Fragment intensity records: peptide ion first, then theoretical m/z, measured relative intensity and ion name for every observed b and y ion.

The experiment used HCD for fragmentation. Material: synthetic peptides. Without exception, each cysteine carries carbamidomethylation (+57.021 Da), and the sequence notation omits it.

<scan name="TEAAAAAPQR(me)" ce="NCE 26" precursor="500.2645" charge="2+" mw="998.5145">
<mzs>189.135 231.098 302.135 314.182 349.701 373.172 385.219 414.246 444.209 485.283 515.246 556.320 586.283 627.357 698.394 769.432 898.474</mzs>
<intensities>40 979 669 40 20 310 40 539 150 589 100 939 50 909 609 999 10</intensities>
<assignment>"y1" "b2" "b3" "y6^2+" "y7^2+" "b4" "y8^2+" "y3" "b5" "y4" "b6" "y5" "b7" "y6" "y7" "y8" "y9"</assignment>
</scan>

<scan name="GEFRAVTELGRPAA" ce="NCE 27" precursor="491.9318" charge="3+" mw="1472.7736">
<mzs>161.092 187.071 258.145 292.679 330.677 381.201 407.725 414.246 445.722 471.267 490.241 492.777 561.278 570.828 584.352 608.825 644.362 657.352 660.346 692.870 713.394 761.394 814.442 890.437</mzs>
<intensities>50 120 80 130 40 60 20 30 40 999 50 130 90 30 619 50 310 70 280 90 260 130 160 390</intensities>
<assignment>"y2" "b2" "y3" "y6^2+" "b6^2+" "b7^2+" "y8^2+" "y4" "b8^2+" "y5" "b4" "y10^2+" "b5" "y11^2+" "y6" "b11^2+" "y12^2+" "b12^2+" "b6" "b13^2+" "y7" "b7" "y8" "b8"</assignment>
</scan>

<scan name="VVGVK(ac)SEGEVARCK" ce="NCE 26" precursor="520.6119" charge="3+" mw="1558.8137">
<mzs>199.144 256.166 518.248 534.282 603.301 652.835 681.346 730.880 819.414 1035.489</mzs>
<intensities>80 20 40 10 150 40 999 100 10 20</intensities>
<assignment>"b2" "b3" "y9^2+" "y4" "y10^2+" "y11^2+" "y12^2+" "y13^2+" "y7" "y9"</assignment>
</scan>

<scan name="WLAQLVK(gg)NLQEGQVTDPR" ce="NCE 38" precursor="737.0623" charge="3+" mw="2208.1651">
<mzs>175.119 272.172 300.171 371.208 488.246 499.266 587.315 772.395 901.437 1029.496 1142.580 1256.623</mzs>
<intensities>70 999 80 30 10 10 20 40 40 20 10 20</intensities>
<assignment>"y1" "y2" "b2" "b3" "y4" "b4" "y5" "y7" "y8" "y9" "y10" "y11"</assignment>
</scan>

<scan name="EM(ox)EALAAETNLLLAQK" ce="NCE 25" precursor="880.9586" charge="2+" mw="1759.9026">
<mzs>147.113 275.171 277.085 346.208 406.128 459.293 477.165 572.377 586.338 590.249 642.880 661.286 685.461 732.323 742.920 799.504 861.366 900.551 962.414 1029.594 1100.631 1171.668 1189.541 1284.752 1302.625 1355.789 1415.709 1484.832 1486.746</mzs>
<intensities>70 110 190 320 140 260 270 120 40 250 10 220 50 120 20 110 50 290 20 440 849 999 50 360 40 120 30 130 20</intensities>
<assignment>"y1" "y2" "b2" "y3" "b3" "y4" "b4" "y5" "y11^2+" "b5" "y12^2+" "b6" "y6" "b7" "y14^2+" "y7" "b8" "y8" "b9" "y9" "y10" "y11" "b11" "y12" "b12" "y13" "b13" "y14" "b14"</assignment>
</scan>

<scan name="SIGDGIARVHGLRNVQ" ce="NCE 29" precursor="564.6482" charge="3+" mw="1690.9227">
<mzs>147.076 201.123 258.145 575.334 631.876 660.386 686.394 717.900 746.411</mzs>
<intensities>30 110 10 40 20 170 20 70 999</intensities>
<assignment>"y1" "b2" "b3" "y10^2+" "y11^2+" "y12^2+" "y6" "y13^2+" "y14^2+"</assignment>
</scan>

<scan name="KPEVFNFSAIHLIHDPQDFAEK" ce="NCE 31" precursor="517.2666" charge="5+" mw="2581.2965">
<mzs>147.113 226.155 276.155 347.193 355.198 417.703 454.266 475.217 483.909 494.261 521.604 543.746 545.283 574.293 601.334 609.288 623.316 656.830 715.377 725.360 737.346 781.902 817.420 834.399 860.936 862.446 934.471 949.426 1086.485 1199.569</mzs>
<intensities>200 220 40 70 250 330 999 30 170 180 30 100 100 260 320 100 140 80 170 250 80 70 170 500 120 50 30 120 70 80</intensities>
<assignment>"y1" "b2" "y2" "y3" "b3" "y7^2+" "b4" "y8^2+" "y12^3+" "y4" "y13^3+" "y9^2+" "y14^3+" "y15^3+" "b5" "y5" "y16^3+" "y11^2+" "b6" "y12^2+" "y6" "y13^2+" "y14^2+" "y7" "y15^2+" "b7" "y16^2+" "y8" "y9" "y10"</assignment>
</scan>

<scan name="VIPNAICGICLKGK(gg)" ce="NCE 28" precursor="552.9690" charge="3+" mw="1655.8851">
<mzs>213.160 261.156 318.177 360.197 416.739 446.272 495.293 525.265 559.356 581.807 617.326 674.347 719.387 722.874 825.429 832.471 889.492 1049.523 1162.607 1233.644</mzs>
<intensities>180 30 60 50 20 80 10 40 80 20 20 40 270 999 20 20 100 150 30 30</intensities>
<assignment>"b2" "y1" "y2" "y5^2+" "y6^2+" "y3" "b5" "y8^2+" "y4" "y9^2+" "y10^2+" "y11^2+" "y5" "y12^2+" "b8" "y6" "y7" "y8" "y9" "y10"</assignment>
</scan>

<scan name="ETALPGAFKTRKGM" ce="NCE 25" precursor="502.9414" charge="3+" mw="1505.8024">
<mzs>150.058 231.098 491.276 498.276 546.803 603.345 638.863 689.387</mzs>
<intensities>40 10 20 30 999 70 130 20</intensities>
<assignment>"y1" "b2" "y4" "y9^2+" "y10^2+" "y11^2+" "y12^2+" "y13^2+"</assignment>
</scan>

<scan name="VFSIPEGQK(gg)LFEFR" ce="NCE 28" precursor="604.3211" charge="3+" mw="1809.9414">
<mzs>175.119 247.144 322.187 334.176 451.230 477.264 569.804 598.298 682.852 711.382 739.394 782.910 856.444 953.520 1138.600 1267.643 1364.696</mzs>
<intensities>10 90 30 50 20 10 20 60 999 40 60 60 40 20 30 10 40</intensities>
<assignment>"y1" "b2" "y2" "b3" "y3" "y6^2+" "y8^2+" "y4" "y10^2+" "y5" "y11^2+" "y12^2+" "y13^2+" "y6" "y8" "y9" "y10"</assignment>
</scan>

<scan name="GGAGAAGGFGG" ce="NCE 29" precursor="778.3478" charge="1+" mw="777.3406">
<mzs>133.061 186.087 243.109 280.129 314.146 337.151 385.183 394.172 442.204 465.209 499.226 536.246 593.268 646.294 664.305 703.316 721.326</mzs>
<intensities>20 110 210 320 899 110 999 410 340 799 509 160 240 659 120 200 20</intensities>
<assignment>"y2" "b3" "b4" "y3" "b5" "y4" "b6" "y5" "b7" "y6" "b8" "y7" "y8" "b9" "y9" "b10" "y10"</assignment>
</scan>